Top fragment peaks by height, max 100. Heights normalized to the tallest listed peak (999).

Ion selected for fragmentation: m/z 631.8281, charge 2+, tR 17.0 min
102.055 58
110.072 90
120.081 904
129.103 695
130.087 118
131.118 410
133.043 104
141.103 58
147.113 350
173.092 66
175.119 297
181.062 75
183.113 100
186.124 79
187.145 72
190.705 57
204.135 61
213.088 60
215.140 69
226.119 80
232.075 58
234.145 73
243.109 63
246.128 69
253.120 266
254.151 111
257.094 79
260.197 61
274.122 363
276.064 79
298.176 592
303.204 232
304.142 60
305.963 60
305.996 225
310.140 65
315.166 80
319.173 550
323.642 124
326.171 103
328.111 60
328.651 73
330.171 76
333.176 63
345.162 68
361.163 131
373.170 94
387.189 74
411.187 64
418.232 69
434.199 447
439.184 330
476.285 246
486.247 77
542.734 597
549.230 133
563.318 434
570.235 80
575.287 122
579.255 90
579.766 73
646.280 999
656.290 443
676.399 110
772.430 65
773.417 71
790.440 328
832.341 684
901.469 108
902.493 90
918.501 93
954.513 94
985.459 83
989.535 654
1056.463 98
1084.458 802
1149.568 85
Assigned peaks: 129.10 y1-H2O; 130.09 y1-NH3; 133.04 immonium C(cam); 147.11 y1; 234.15 y2; 246.13 a2; 274.12 b2; 315.17 int(NIS); 345.16 b3; 476.29 y4; 563.32 y5; 570.24 b5-NH3; 575.29 y10++; 676.40 y6; 772.43 y7-H2O; 773.42 y7-NH3; 790.44 y7; 901.47 y8-NH3; 918.50 y8; 989.54 y9; 1149.57 y10
Ranking:
1) IC[Carbamidomethyl]AQNISGK[Carbamidomethyl]SK - 75%

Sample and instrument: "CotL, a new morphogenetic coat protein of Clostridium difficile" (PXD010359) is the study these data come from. The sample comes from Clostridioides difficile 630. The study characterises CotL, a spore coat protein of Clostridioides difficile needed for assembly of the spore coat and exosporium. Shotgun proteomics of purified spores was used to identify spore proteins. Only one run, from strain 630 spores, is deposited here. Conditions of this sample: strain: 630; material: spores; extract: total spore proteins, urea 8 M. Digestion protease: trypsin. Tandem mass spectra were obtained on Q Exactive HF by means of HCD fragmentation.